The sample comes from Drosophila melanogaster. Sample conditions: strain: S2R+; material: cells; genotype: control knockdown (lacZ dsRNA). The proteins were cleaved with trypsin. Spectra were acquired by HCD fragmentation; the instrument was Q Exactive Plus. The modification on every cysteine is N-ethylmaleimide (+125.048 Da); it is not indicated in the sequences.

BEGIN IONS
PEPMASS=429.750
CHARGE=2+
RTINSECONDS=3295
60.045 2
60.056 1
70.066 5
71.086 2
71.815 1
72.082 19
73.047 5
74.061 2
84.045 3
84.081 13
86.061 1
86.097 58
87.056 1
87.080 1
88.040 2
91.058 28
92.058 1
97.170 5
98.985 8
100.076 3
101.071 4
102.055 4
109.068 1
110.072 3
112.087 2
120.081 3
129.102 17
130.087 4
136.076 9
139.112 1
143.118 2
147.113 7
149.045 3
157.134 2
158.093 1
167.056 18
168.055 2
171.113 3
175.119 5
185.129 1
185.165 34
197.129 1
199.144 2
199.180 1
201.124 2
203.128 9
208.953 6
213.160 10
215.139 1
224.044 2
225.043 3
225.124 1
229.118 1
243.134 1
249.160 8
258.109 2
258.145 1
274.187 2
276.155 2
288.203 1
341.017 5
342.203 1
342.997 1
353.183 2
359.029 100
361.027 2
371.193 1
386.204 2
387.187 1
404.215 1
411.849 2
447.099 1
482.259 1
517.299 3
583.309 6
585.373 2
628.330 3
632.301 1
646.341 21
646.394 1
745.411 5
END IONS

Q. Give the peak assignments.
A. 147.113 -> y1 +K, 276.155 -> y2 +E, 404.215 -> y3 +Q, 517.299 -> y4 +I, 646.341 -> y5 +E, 745.411 -> y6 +V, 213.160 -> b2 +LV, 342.203 -> b3 +E, 129.102 -> y1-H2O, 130.087 -> y1-NH3, 258.145 -> y2-H2O, 386.204 -> y3-H2O, 387.187 -> y3-NH3, 628.330 -> y5-H2O, 185.165 -> a2, 353.183 -> internal-EIQ-H2O, 371.193 -> internal-EIQ, 72.082 -> Imm-V, 84.045 -> Imm-E-H2O, 84.081 -> Imm-K-NH3, 86.097 -> Imm-L/I, 101.071 -> Imm-Q, 102.055 -> Imm-E

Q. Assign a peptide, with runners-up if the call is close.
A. LVEIQEK
Est. probability: 99%
Competing matches: n/a

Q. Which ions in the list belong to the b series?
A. b2 and b3.

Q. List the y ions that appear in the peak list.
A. y1, y2, y3, y4, y5 and y6.

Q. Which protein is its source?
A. RE58433p (Creld, Q9VPJ0), residues 74 to 80.